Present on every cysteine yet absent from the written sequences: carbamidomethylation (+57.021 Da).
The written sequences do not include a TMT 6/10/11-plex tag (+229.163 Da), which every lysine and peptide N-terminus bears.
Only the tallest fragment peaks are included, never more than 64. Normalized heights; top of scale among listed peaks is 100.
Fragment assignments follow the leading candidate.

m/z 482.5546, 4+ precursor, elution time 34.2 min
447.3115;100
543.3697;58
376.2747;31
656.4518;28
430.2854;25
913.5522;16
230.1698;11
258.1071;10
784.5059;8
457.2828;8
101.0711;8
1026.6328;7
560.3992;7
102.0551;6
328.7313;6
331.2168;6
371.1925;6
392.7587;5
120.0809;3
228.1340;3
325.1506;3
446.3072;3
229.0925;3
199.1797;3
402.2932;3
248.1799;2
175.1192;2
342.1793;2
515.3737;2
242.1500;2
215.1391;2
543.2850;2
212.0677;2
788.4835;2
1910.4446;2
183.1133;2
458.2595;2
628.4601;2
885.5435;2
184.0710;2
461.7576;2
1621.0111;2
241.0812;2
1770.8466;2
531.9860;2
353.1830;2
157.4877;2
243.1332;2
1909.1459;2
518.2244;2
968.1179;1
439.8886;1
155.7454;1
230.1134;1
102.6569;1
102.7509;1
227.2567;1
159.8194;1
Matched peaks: 376.2747 [y1]; 447.3115 [y2]; 560.3992 [y3]; 788.4835 [y5]; 331.2168 [b1]; 430.2854 [b2]; 543.3697 [b3]; 656.4518 [b4]; 784.5059 [b5]; 913.5522 [b6]; 1026.6328 [b7]; 402.2932 [a2]; 515.3737 [a3]; 628.4601 [a4]; 215.1391 [EL-CO internal]; 228.1340 [IN internal]; 229.0925 [NN internal]; 230.1134 [QE-CO internal]; 242.1500 [IQ internal]; 243.1332 [EL internal]; 258.1071 [QE internal]; 353.1830 [IQE-H2O internal]; 371.1925 [IQE internal]; 101.0711 [Imm-Q]; 102.0551 [Imm-E]; 230.1698 [whole tag]
Possible identities: {"TVLIQELINNIAK": "99%"}
PTMs: only the fixed ones
Elemental formula: C82[13C]8H157N19[15N]2O24
Calculated mass: 1926.1919 Da
Mass error: -1.4 ppm
Matched intensity: 83%
Source protein: ATP synthase subunit beta (atpD, A0A3T1CKB5)
Protein's organism: Qipengyuania flava

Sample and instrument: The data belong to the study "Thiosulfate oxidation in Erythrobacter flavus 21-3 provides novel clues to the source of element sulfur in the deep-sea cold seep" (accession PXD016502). The sample under study is from Qipengyuania flava. Sample conditions: strain: 21-3; genome: CP032228; material: cells; genotype: wild type; medium: 2216E marine broth in artificial seawater. Digestion enzyme: trypsin. MS2 spectra: HCD, acquired on Q Exactive Plus.